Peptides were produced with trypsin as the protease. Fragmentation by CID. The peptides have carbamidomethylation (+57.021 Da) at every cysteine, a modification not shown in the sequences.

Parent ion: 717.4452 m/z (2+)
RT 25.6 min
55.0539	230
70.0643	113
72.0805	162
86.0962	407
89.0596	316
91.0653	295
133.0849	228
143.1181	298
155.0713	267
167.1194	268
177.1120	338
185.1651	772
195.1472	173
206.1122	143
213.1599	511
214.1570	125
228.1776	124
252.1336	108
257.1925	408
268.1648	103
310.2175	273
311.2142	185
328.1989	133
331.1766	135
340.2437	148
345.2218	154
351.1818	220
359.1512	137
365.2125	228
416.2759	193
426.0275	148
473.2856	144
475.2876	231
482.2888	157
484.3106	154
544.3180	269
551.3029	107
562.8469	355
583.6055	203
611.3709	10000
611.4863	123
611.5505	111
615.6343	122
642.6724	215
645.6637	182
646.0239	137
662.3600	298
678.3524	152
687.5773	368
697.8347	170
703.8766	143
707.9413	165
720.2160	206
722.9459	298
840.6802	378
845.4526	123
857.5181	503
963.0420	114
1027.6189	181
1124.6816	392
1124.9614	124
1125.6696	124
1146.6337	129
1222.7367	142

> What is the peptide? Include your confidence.
VIPPGITIVAQAVR - firm

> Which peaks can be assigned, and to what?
[(70.0643, "immonium P"), (72.0805, "immonium V"), (86.0962, "immonium L/I"), (185.1651, "a2"), (195.1472, "b2-18"), (213.1599, "b2"), (252.1336, "PPG internal"), (268.1648, "PGI internal"), (310.2175, "b3"), (328.1989, "y3-17"), (345.2218, "y3"), (473.2856, "y4"), (544.3180, "y5"), (562.8469, "y11^2"), (611.3709, "y12^2"), (857.5181, "y8"), (1027.6189, "y10"), (1124.6816, "y11")]

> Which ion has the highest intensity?
m/z 611.3709 is labelled y12^2, which refers to the last 12 residues (PPGITIVAQAVR), charge 2+.

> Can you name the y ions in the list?
y3, y4, y5, y8, y10, y11 and y12.